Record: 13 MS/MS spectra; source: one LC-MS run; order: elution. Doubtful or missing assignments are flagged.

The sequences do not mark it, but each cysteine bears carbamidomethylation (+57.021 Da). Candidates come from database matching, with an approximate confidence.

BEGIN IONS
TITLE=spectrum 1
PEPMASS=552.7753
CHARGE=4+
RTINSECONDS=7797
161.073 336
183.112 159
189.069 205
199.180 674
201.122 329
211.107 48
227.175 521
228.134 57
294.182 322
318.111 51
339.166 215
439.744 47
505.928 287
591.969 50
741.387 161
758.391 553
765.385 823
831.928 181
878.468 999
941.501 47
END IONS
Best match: GMEVQFPYDKASIGHEGTLK selected as M+1 (fairly confident, 90%)
Modifications: none
Chemical formula: C98H151N25O31S
Bonds covered: 6 of 19
Explained peaks: {"a2": 161.073, "b2": 189.069, "y4-NH3++": 201.122, "b3": 318.111, "y14+++": 505.928, "y7": 741.387, "y14++": 758.391, "y15++": 831.928, "y9": 941.501}

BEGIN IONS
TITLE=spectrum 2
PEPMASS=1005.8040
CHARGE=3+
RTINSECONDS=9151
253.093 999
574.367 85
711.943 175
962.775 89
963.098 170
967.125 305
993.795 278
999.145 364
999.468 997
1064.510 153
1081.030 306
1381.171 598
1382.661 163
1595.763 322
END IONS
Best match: DHGNSDQVGGLEEALRGVDNCTDASLRK selected as M+2 (tentative, 55%)
Explained peaks: {"b2": 253.093, "y5": 574.367, "precursor-H2O+++": 999.145, "precursor-NH3+++": 999.468, "y9": 1064.510, "y20++": 1081.030, "y26++": 1381.171}

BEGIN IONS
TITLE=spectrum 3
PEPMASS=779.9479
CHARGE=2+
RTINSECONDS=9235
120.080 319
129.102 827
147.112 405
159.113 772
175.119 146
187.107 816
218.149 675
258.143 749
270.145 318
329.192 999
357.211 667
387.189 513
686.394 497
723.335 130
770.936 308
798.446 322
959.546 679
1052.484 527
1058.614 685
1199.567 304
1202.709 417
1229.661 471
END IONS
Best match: SVAELVEKLKNEAK selected as M+1 (confident, 99%)
Modifications: none
Chemical formula: C68H120N18O23
Bonds covered: 7 of 13
Explained peaks: {"y1-H2O": 129.102, "y1": 147.112, "a2": 159.113, "b2": 187.107, "y2": 218.149, "b3": 258.143, "VEK internal": 357.211, "b4": 387.189, "y12++": 686.394, "precursor-NH3++": 770.936, "y8": 959.546, "y9": 1058.614}

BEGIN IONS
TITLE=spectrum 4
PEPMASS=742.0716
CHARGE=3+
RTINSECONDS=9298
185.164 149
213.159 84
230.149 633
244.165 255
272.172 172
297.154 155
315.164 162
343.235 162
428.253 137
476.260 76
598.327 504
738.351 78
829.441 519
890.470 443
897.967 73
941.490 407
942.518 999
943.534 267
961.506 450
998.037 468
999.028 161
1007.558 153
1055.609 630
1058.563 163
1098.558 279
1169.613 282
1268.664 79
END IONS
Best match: TKLSN(+0.98)GALAVVAHAGGYEVIPR (leaning, 80%)
Explained peaks: {"VI-CO internal": 185.164, "VI internal": 213.159, "b2": 230.149, "y2": 272.172, "b3": 343.235, "y8": 890.470, "y18++": 897.967, "y19++": 941.490, "y9": 961.506, "y20++": 998.037, "b11": 1055.609, "y10": 1098.558, "y11": 1169.613, "y12": 1268.664}

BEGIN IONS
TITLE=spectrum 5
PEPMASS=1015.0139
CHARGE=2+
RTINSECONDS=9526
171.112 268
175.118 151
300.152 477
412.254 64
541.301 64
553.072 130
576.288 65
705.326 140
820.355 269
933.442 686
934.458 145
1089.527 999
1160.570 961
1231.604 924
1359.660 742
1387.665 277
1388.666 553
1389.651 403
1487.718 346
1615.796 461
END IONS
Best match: VAELGAQQAAGVLDEAQMAR selected as M+1 (confident, 99%)
Modifications: none
Chemical formula: C84H142N26O30S
Bonds covered: 13 of 19
Explained peaks: {"b2": 171.112, "y1": 175.118, "b3": 300.152, "b6": 541.301, "y5": 576.288, "y6": 705.326, "y7": 820.355, "y8": 933.442, "y10": 1089.527, "y11": 1160.570, "y12": 1231.604, "y13": 1359.660, "y14": 1487.718, "y16": 1615.796}

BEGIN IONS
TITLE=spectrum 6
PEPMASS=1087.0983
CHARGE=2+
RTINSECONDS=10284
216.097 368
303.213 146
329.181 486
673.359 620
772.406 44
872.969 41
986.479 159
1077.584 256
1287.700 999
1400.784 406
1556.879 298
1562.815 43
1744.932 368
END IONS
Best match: TNLVGMGVLPLEFKPGTDRK selected as M+1 (fairly confident, 90%)
Modifications: none
Chemical formula: C97H162N26O28S
Bonds covered: 8 of 19
Explained peaks: {"b2": 216.097, "y2": 303.213, "b3": 329.181, "y6": 673.359, "b8": 772.406, "y16++": 872.969, "y11": 1287.700, "y12": 1400.784, "y14": 1556.879, "y16": 1744.932}

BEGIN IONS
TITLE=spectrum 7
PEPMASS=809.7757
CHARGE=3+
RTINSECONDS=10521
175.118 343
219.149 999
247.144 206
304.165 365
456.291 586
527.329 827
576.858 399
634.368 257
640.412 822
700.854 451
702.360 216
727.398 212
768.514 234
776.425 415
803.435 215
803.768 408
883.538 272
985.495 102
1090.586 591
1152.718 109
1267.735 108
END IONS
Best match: VFGATDGHKFVN(+0.98)GVLDKLAPALR selected as M+1 (fairly confident, 90%)
Modifications: deamidation on N12
Chemical formula: C111H176N30O31
Bonds covered: 11 of 22
Explained peaks: {"y1": 175.118, "a2": 219.149, "b2": 247.144, "b3": 304.165, "y4": 456.291, "y5": 527.329, "y11++": 576.858, "y12++": 634.368, "y6": 640.412, "y21+++": 727.398, "y7": 768.514, "y22+++": 776.425, "precursor-H2O+++": 803.435, "precursor-NH3+++": 803.768, "y8": 883.538, "y21++": 1090.586, "y11": 1152.718, "y12": 1267.735}

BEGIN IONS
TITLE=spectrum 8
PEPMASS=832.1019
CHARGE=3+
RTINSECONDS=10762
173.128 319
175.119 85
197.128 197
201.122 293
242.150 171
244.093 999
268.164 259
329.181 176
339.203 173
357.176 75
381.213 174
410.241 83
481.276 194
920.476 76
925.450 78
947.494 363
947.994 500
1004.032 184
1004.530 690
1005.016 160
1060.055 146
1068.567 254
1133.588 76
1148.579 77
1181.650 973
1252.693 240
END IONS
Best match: GGEIQITDALLQQAKDGCVIAYK selected as M+3 (fairly confident, 85%)
Modifications: only the fixed ones
Chemical formula: C108H179N29O36S
Bonds covered: 6 of 22
Explained peaks: {"b3": 244.093, "a4": 329.181, "b4": 357.176, "y3": 381.213, "y8": 925.450, "y17++": 947.494, "y17++ iso1": 947.994, "y18++": 1004.032, "y18++ iso1": 1004.530}

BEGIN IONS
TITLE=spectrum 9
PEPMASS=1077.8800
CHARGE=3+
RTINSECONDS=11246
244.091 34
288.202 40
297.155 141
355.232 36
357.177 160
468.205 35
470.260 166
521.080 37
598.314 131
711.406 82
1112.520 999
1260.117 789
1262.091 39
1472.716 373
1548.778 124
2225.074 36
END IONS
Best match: LLQDAGLPVVPPQEMTPAHFMEHMAVDKK selected as M+2 (tentative, 60%)
Explained peaks: {"QD internal": 244.091, "b3": 355.232, "LQD internal": 357.177, "b4": 470.260, "b6": 598.314, "b7": 711.406, "y19++": 1112.520, "y22++": 1260.117}

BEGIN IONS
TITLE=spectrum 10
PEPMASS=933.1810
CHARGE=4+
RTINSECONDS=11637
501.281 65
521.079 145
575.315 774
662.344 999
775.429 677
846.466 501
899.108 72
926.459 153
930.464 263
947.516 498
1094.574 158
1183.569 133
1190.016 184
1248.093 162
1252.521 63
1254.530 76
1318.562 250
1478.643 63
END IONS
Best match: MRELALQSAN(+0.98)GSNSDDDRASMQQEFTALSGELTR (tentative, 40%); else MRELALQ(+0.98)SANGSNSDDDRASMQQEFTALSGELTR (doubtful, 10%); else MRELALQSANGSN(+0.98)SDDDRASMQQEFTALSGELTR (doubtful, 5%)
Too few site-determining ions to place the modification firmly.
Explained peaks for the first candidate: {"y5": 575.315, "y6": 662.344, "y7": 775.429, "y8": 846.466, "y9": 947.516, "y10": 1094.574, "b22++": 1190.016, "b24++": 1318.562}

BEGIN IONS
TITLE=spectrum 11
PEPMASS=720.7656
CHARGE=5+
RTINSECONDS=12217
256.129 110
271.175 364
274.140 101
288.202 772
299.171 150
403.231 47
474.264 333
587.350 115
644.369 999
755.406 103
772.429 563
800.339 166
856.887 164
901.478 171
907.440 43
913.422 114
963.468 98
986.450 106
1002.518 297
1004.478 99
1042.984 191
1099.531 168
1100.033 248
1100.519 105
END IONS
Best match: GGAISSVVPMVSHVDHTEHDVDILVTEQGLADLR selected as M+3 (fairly confident, 90%)
Modifications: none
Chemical formula: C154H250N44O53S
Bonds covered: 9 of 33
Explained peaks: {"SSV-H2O internal": 256.129, "y2-NH3": 271.175, "SSV internal": 274.140, "y2": 288.202, "b4": 299.171, "y3": 403.231, "y4": 474.264, "y5": 587.350, "y6": 644.369, "y7-NH3": 755.406, "y7": 772.429, "y8": 901.478, "y9": 1002.518}

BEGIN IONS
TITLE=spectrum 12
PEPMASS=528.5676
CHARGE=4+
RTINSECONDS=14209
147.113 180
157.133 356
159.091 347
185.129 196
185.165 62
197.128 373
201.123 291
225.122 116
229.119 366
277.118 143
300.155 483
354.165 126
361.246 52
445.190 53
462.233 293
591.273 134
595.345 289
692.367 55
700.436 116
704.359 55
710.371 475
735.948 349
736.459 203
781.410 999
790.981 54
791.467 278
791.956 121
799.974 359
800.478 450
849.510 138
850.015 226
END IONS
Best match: IADLVQASVKELEKLGAVVK selected as M+1 (fairly confident, 90%)
Modifications: none
Chemical formula: C95H168N24O29
Bonds covered: 6 of 19
Explained peaks: {"y1": 147.113, "a2": 157.133, "b2": 185.129, "DL-CO internal": 201.123, "DL internal": 229.119, "b3": 300.155, "y14++": 735.948, "b8-NH3": 781.410, "y15-NH3++": 791.467, "y15++": 799.974, "y15++ iso1": 800.478, "y16++": 849.510, "y16++ iso1": 850.015}

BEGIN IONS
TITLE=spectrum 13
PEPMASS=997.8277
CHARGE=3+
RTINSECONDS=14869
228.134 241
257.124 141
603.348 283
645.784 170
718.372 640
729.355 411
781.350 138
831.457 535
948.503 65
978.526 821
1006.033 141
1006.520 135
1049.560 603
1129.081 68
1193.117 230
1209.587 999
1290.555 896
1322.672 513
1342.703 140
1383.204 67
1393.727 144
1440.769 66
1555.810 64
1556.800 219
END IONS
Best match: AANYSVEQVKDTQYALCAFLDESVLR selected as M+1 (fairly confident, 90%)
Modifications: only the fixed ones
Chemical formula: C131H204N34O44S
Bonds covered: 10 of 25
Explained peaks: {"QV internal": 228.134, "b3": 257.124, "y5": 603.348, "y6": 718.372, "y7": 831.457, "y8": 978.526, "y9": 1049.560, "y10": 1209.587, "y11": 1322.672, "y12": 1393.727, "y13": 1556.800}

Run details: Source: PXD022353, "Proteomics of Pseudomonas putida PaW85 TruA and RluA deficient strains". Sample from Pseudomonas putida KT2440. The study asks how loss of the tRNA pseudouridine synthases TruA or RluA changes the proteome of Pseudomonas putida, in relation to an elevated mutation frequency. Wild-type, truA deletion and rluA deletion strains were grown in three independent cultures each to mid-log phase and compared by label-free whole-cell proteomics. The sample: strain: PaW85 (KT2440 isogenic); material: whole cells; genotype: wild type; medium: M9 glucose + casamino acids; time: mid-log phase. Enzyme: trypsin. Acquisition was done on LTQ Orbitrap XL.